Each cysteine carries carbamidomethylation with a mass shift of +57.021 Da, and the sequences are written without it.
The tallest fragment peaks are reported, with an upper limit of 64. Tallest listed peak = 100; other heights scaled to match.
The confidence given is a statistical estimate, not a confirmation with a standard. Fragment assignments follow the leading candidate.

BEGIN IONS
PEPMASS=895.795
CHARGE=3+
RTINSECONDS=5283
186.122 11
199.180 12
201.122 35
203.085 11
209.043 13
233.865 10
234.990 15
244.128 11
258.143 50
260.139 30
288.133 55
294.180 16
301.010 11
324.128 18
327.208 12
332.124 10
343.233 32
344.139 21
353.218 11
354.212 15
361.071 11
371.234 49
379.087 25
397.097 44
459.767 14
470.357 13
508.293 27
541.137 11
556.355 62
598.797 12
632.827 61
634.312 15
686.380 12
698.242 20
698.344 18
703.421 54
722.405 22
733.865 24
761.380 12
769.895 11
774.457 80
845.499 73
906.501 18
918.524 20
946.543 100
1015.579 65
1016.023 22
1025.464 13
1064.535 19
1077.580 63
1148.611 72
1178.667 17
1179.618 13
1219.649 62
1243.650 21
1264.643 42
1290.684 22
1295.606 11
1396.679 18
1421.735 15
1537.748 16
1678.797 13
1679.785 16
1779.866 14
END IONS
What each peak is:
| m/z | ion |
|---|---|
| 186.122 | y3++ |
| 201.122 | b2 |
| 203.085 | int MA |
| 244.128 | int TAA |
| 258.143 | b3 |
| 324.128 | int GEH |
| 332.124 | int AEM |
| 343.233 | a4 |
| 353.218 | b4-H2O |
| 354.212 | y3-NH3 |
| 371.234 | b4 |
| 556.355 | y5 |
| 632.827 | b13++ |
| 698.344 | b14++ |
| 703.421 | y6 |
| 733.865 | b15++ |
| 774.457 | y7 |
| 845.499 | y8 |
| 906.501 | b9 |
| 946.543 | y9 |
| 1077.580 | y10 |
| 1148.611 | y11 |
| 1219.649 | y12 |
| 1264.643 | b13 |
| 1290.684 | y13 |
| 1421.735 | y14 |
| 1537.748 | b16 |
| 1779.866 | y18 |
Best candidate: TVGIVGEHLTGAEMAAAMTAAFGKPVR
Certainty: secure
Close rivals: none
Modified residues: none | Chemical formula: C117H193N33O35S2 | Explained intensity: 60% | Bonds covered: 15 of 26 | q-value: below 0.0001 | Observed mass: 2684.363 Da | Residues whose order the peaks leave open: T1-V2, V5-L9, T10-E13, G23-K24, P25-R27

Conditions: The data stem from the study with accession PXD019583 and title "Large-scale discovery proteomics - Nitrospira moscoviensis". Sample source (organism): Nitrospira moscoviensis. The sample: run type: fraction series; strain: M-1; genome: NZ_CP011801.1; material: cells; medium: NOB mineral salts medium with nitrite; setting: membrane bioreactor, steady state; extract: soluble protein fraction, high pH reversed-phase fractionated; fraction: high pH fraction 8. The protein sample was treated with trypsin for digestion. The mass spectrometer was Q Exactive.